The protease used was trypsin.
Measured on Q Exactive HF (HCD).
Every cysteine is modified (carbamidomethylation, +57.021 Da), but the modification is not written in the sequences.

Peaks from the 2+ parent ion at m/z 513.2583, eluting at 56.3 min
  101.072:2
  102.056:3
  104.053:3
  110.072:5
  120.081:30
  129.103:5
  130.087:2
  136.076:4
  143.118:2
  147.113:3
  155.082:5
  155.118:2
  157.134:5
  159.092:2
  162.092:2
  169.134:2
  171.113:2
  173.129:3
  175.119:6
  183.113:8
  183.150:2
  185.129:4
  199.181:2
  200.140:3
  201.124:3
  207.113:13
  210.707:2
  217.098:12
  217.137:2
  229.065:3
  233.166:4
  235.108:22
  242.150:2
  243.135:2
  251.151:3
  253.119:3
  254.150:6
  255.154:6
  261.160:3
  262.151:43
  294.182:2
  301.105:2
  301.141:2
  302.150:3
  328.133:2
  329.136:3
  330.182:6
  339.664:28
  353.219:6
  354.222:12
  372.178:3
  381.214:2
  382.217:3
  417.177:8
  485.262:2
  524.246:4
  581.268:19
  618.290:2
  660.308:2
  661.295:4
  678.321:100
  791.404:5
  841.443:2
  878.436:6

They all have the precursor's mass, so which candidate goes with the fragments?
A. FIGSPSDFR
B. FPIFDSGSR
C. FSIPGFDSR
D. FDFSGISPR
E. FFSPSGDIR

C, FSIPGFDSR.

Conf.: near certain
Assigned peaks: 678.32 (y6); 262.15 (y2); 120.08 (immonium F); 339.66 (y6++); 235.11 (b2); 581.27 (y5); 207.11 (a2); 217.10 (b2-H2O); 417.18 (PGFD internal); 183.11 (SI-H2O internal); 330.18 (b3-H2O); 175.12 (y1); 878.44 (y8); 791.40 (y7); 155.08 (PG internal); 524.25 (y4); 661.30 (y6-NH3); 201.12 (SI internal); 302.15 (PGF internal); 173.13 (SI-CO internal); 660.31 (y6-H2O)